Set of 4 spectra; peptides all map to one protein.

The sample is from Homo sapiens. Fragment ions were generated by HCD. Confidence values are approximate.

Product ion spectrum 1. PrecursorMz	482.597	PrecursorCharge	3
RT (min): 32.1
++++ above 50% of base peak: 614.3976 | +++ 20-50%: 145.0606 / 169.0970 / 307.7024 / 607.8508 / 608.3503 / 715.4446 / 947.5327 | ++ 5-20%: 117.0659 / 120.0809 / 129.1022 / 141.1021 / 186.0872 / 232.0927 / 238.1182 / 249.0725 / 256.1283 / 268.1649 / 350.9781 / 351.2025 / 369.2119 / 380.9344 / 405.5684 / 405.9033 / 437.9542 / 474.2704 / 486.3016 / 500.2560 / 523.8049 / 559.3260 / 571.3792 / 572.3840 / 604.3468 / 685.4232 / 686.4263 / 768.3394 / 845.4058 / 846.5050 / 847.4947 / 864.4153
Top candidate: SGSPAVTMTPTRLK
Confidence: 99%
Peak annotations: a2+ (117.0659) | y1-H2O+ (129.1022) | internal PA-CO (141.1021) | b2+ (145.0606) | internal PA (169.0970) | b3+ (232.0927) | internal SPA-H2O (238.1182) | internal SPA (256.1283) | internal PAV (268.1649) | y5++ (307.7024) | internal PAVT (369.2119) | y11+++ (405.5684) | y11+++ M+1 (405.9033) | y8++ (474.2704) | internal PAVTM (500.2560) | y9++ (523.8049) | y10++ (559.3260) | y11++ (607.8508) | y11++ M+1 (608.3503) | y5+ (614.3976) | y6+ (715.4446) | y8+ (947.5327)

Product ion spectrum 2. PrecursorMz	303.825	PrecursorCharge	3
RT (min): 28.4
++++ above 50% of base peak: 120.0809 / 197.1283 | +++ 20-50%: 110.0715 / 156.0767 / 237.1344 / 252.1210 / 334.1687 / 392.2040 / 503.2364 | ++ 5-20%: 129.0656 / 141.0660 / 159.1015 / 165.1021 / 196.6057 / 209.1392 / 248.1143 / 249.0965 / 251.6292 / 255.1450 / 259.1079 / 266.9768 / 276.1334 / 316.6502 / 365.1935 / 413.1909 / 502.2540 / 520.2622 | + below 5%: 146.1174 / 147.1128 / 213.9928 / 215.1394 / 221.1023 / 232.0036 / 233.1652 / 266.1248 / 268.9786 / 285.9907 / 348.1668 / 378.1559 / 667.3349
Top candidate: ELFQHVH
Confidence: 99%
Peak annotations: imm H (110.0715) | imm F (120.0809) | y1+ (156.0767) | y3++ (196.6057) | a2+ (215.1394) | y2-H2O+ (237.1344) | y4-NH3++ (252.1210) | y2+ (255.1450) | internal QH (266.1248) | internal FQ (276.1334) | y5++ (334.1687) | internal QHV (365.1935) | y3+ (392.2040) | internal FQH (413.1909) | y4-H2O+ (502.2540) | y4-NH3+ (503.2364) | y4+ (520.2622) | y5+ (667.3349)

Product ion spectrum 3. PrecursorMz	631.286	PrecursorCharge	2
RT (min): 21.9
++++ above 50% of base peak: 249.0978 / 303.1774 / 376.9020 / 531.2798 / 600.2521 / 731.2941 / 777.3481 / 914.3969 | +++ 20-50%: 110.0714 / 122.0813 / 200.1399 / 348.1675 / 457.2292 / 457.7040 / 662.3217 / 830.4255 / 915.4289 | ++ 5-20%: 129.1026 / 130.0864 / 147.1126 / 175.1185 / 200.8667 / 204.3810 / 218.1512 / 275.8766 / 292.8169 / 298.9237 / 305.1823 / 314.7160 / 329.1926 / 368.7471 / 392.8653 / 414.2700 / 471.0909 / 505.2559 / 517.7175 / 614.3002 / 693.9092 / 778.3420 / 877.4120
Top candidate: [Gln->pyro-Glu]-QHVHDMPESAK
Confidence: 99%
Peak annotations: imm H (110.0714) | y1-H2O+ (129.1026) | y1-NH3+ (130.0864) | y1+ (147.1126) | y2-H2O+ (200.1399) | y2+ (218.1512) | b2+ (249.0978) | y3+ (305.1823) | b3+ (348.1675) | y8++ (457.7040) | y5+ (531.2798) | b5+ (600.2521) | y6+ (662.3217) | b6+ (731.2941) | y7+ (777.3481) | y8+ (914.3969)

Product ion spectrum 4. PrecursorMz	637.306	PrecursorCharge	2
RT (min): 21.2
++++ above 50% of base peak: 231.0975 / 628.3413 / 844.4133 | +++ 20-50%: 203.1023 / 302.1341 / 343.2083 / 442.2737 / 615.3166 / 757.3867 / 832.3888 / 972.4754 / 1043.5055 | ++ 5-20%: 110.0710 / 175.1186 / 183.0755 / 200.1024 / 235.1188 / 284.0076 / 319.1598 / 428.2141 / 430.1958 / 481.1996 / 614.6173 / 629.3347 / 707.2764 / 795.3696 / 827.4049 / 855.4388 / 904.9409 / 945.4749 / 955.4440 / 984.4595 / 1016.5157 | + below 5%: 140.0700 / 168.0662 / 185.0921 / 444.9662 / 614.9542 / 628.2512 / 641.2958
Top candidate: TEAQSEGEVPAR
Confidence: 99%
Peak annotations: y1+ (175.1186) | internal AQ (200.1024) | a2+ (203.1023) | b2+ (231.0975) | b3+ (302.1341) | y3+ (343.2083) | b4+ (430.1958) | y4+ (442.2737) | b6-H2O+ (628.2512) | y6+ (628.3413) | y7+ (757.3867) | y8+ (844.4133) | y9-NH3+ (955.4440) | y9+ (972.4754) | y10+ (1043.5055)

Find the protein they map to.
Rho GTPase-activating protein 19 (ARHGAP19, Q14CB8).

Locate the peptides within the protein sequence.
TEAQSEGEVPAR (3-14), ELFQHVH (375-381), QHVHDMPESAK (378-388), SGSPAVTMTPTRLK (468-481).

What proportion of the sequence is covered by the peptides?
40 of 494 residues (8%).